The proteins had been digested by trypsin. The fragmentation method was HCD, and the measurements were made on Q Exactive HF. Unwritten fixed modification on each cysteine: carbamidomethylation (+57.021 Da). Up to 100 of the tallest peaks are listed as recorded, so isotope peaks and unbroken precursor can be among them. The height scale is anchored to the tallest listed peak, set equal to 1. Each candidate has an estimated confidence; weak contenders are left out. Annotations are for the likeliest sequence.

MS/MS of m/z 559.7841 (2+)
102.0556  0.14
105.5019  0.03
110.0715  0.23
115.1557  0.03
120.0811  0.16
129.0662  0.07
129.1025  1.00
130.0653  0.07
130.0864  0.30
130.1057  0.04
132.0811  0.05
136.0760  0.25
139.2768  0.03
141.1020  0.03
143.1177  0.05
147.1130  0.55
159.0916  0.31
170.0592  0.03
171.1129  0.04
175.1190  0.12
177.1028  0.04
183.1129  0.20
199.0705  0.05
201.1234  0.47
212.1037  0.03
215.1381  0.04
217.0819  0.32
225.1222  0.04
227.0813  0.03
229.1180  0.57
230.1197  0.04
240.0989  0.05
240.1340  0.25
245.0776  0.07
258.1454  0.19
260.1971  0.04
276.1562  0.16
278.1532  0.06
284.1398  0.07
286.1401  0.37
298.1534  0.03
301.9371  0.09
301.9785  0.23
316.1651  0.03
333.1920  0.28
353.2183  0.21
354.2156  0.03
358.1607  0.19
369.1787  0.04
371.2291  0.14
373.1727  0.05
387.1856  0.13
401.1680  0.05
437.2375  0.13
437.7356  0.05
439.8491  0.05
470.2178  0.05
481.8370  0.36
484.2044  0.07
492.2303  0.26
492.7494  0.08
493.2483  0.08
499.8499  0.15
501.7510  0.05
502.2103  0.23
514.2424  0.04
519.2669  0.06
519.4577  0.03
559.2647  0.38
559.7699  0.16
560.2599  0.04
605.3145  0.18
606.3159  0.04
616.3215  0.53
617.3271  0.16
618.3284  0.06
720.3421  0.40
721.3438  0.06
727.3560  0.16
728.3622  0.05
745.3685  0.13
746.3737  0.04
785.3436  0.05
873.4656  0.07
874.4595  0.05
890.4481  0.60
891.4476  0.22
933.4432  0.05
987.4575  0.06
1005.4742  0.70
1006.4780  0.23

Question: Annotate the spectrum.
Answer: 147.11 is y1 +K, 276.16 is y2 +E, 492.23 is y4 +SE, 605.31 is y5 +I, 720.34 is y6 +D, 890.45 is y8 +GL, 1005.47 is y9 +D, 229.12 is b2 +ID, 286.14 is b3 +G, 129.10 is y1-H2O, 130.09 is y1-NH3, 387.19 is y3-H2O, 987.46 is y9-H2O, 201.12 is a2, 258.15 is a3, 401.17 is internal DGLD, 102.06 is imm(E), 130.11 is y1-H2O iso1, 230.12 is b2 iso1, 606.32 is y5 iso1, 721.34 is y6 iso1, 891.45 is y8 iso1, 1006.48 is y9 iso1

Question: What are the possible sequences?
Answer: IDGLDISEEK
Assignment confidence: near certain, 99%
Also possible: none
Likely also present: DEKEPWWK, 2+, precursor 559.27. Ions: 245.08 is b2, 333.19 is y2, 373.17 is b3, 616.32 is y4, 745.37 is y5, 785.34 is b6, 873.47 is y6